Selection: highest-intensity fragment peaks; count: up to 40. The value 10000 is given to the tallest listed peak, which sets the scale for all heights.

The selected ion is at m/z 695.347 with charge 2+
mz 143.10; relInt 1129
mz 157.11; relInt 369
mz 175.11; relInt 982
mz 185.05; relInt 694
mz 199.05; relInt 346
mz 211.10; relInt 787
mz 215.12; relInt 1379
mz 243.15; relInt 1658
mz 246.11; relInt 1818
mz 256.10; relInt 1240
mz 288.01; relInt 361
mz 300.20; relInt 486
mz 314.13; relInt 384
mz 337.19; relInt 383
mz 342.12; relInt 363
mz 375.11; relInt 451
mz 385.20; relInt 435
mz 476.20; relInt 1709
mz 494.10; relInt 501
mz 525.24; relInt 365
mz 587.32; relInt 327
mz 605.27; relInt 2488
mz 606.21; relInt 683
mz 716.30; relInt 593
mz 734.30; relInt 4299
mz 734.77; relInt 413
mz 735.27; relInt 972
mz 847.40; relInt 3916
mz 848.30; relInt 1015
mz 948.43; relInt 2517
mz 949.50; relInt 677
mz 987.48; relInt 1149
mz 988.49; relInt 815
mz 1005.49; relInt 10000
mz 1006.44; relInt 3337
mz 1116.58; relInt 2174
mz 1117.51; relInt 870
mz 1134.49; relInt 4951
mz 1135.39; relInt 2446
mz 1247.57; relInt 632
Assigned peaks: 143.10: b2 | 157.11: y1-18 | 175.11: y1 | 246.11: y2 | 256.10: b3 | 375.11: y3 | 385.20: b4 | 476.20: y4 | 525.24: b6-18 | 587.32: y5-18 | 605.27: y5 | 606.21: y5 M+1 | 716.30: y6-18 | 734.30: y6 | 847.40: y7 | 848.30: y7 M+1 | 948.43: y8 | 949.50: y8 M+1 | 987.48: y9-18 or a10 | 1005.49: y9 | 1006.44: y9 M+1 | 1116.58: y10-18 or a11 | 1134.49: y10 | 1135.39: y10 M+1 | 1247.57: y11
Top hit: AALEGTLEETEAR
Confidence in the match: confident
PTMs: none
Elemental formula: C57H96N16O24
Monoisotopic mass: 1388.6783 Da
Share of listed intensity explained: 83%
Bonds covered: 11 of 12
Measured neutral mass: 1388.679 Da
Order taken from the database: none

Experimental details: Proteolysis: trypsin. Ions fragmented via HCD. The fragment scans are low resolution (about ±0.5 m/z).